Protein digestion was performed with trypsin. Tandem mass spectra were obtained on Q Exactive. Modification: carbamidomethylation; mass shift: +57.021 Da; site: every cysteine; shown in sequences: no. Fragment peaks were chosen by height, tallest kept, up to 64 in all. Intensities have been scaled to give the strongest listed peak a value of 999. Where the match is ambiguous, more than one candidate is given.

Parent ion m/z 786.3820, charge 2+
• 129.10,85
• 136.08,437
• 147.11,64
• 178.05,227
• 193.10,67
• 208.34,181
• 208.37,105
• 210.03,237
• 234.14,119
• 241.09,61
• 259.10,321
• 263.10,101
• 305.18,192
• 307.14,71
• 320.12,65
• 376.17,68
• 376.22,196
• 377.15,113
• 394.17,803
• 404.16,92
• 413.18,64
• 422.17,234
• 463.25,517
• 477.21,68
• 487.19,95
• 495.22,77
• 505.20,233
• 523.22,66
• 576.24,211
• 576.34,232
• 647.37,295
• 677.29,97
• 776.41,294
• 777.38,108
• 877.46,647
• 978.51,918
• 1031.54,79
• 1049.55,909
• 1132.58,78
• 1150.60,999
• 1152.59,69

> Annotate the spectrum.
- 147.11: y1 +K
- 234.14: y2 +S
- 305.18: y3 +A
- 376.22: y4 +A
- 463.25: y5 +S
- 576.34: y6 +L
- 647.37: y7 +A
- 776.41: y8 +E
- 877.46: y9 +T
- 978.51: y10 +T
- 1049.55: y11 +A
- 1150.60: y12 +T
- 259.10: b4
- 422.17: b5 +Y
- 523.22: b6 +T
- 129.10: y1-H2O
- 1031.54: y11-H2O
- 1132.58: y12-H2O
- 241.09: b4-H2O
- 404.16: b5-H2O
- 505.20: b6-H2O
- 576.24: b7-H2O
- 677.29: b8-H2O
- 394.17: a5
- 495.22: a6
- 777.38: precursor-H2O²⁺
- 136.08: Imm-Y

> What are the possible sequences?
SGGGYTATTEALSAASK, 99%